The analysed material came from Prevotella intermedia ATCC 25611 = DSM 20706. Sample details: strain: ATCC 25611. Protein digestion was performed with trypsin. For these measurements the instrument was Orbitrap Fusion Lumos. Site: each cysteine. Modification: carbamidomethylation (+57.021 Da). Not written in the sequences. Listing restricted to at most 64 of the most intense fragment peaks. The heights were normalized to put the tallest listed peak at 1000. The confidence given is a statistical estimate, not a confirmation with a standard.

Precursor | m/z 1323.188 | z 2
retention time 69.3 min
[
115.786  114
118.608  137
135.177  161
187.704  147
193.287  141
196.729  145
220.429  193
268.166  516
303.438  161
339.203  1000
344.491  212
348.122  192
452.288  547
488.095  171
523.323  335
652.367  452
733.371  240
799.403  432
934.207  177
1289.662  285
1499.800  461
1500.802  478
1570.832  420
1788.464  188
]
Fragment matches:
- 733.371: y6
- 1289.662: y12
- 1499.800: y14 +PL
- 1570.832: y15 +A
- 268.166: b3 +(+26)-AGI
- 339.203: b4 +A
- 452.288: b5 +I
- 523.323: b6 +A
- 652.367: b7 +E
- 799.403: b8 +M(ox)
- 348.122: int. AEM(ox)
- 1500.802: y14 13C
Proposed peptide: (+26)-AGIAIAEM(ox)YLAPLALADSVLTENEK
Posterior probability: 40%
Alternatives: none in contention